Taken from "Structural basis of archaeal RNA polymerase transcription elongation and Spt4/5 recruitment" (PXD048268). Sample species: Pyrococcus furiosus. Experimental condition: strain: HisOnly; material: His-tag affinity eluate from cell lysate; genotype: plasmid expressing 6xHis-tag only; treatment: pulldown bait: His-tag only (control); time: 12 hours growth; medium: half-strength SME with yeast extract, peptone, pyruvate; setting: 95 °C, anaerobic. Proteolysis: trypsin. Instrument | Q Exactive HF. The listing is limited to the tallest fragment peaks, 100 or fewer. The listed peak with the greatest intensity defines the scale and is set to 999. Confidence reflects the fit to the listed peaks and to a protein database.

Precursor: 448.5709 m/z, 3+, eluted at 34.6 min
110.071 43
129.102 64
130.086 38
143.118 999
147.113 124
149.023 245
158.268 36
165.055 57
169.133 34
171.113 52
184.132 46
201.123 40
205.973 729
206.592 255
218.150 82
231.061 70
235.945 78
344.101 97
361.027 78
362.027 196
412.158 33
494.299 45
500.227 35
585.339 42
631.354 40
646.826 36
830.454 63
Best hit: GIDDLAQHYLAK
Estimated confidence: 0.99
PTMs: none
Intensity explained: 46%
Backbone bonds with an ion: 6 of 11
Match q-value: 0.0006
Protein: Thermosome subunit (PFDSM3638_09940, A0A5C0XS07)
Position in protein: 296-307
Precursor neutral mass: 1342.691 Da
Residues the ladder does not order: G1-I2, D3-L5, A6-Q7, Y9-L10
Peak labels:
147.113,y1 +K
218.150,y2 +A
494.299,y4 +YL
631.354,y5 +H
830.454,y7 +AQ
171.113,b2 +GI
129.102,y1-H2O
130.086,y1-NH3
201.123,y2-NH3
143.118,a2
231.061,DD internal
500.227,AQHY internal
110.071,immonium H